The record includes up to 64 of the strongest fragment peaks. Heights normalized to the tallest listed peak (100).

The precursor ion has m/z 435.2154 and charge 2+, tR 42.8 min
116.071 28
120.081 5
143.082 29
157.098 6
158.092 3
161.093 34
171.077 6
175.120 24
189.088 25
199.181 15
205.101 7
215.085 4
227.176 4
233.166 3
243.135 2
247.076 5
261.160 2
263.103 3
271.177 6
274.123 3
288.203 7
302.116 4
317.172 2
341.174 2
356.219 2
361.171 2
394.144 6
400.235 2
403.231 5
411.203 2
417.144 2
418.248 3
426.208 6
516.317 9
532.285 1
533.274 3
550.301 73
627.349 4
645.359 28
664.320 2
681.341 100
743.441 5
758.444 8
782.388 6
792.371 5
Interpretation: STMDFIR (0.99)
Modified residues: none | Theoretical neutral mass: 868.4113 Da | Share of listed intensity explained: 66% | Cleavages seen: 5 of 6 | Protein match: A-kinase anchor protein 17A (AKAP17A, Q02040) | Residues: 72-78 | Species: Homo sapiens
Explained peaks: immonium F = 120.081 | y1-NH3+ = 158.092 | a2+ = 161.093 | b2-H2O+ = 171.077 | y1+ = 175.120 | b2+ = 189.088 | int(FI-CO) = 233.166 | int(MD) = 247.076 | int(FI) = 261.160 | int(DF) = 263.103 | y2-NH3+ = 271.177 | y2+ = 288.203 | b3-H2O+ = 302.116 | y5++ = 341.174 | int(MDF) = 394.144 | b4-H2O+ = 417.144 | y3-NH3+ = 418.248 | p-H2O++ = 426.208 | y4-H2O+ = 532.285 | y4-NH3+ = 533.274 | y4+ = 550.301 | y5-NH3+ = 664.320 | y5+ = 681.341 | y6+ = 782.388

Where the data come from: Source species: Homo sapiens. Protease used: trypsin. Fragmentation = HCD.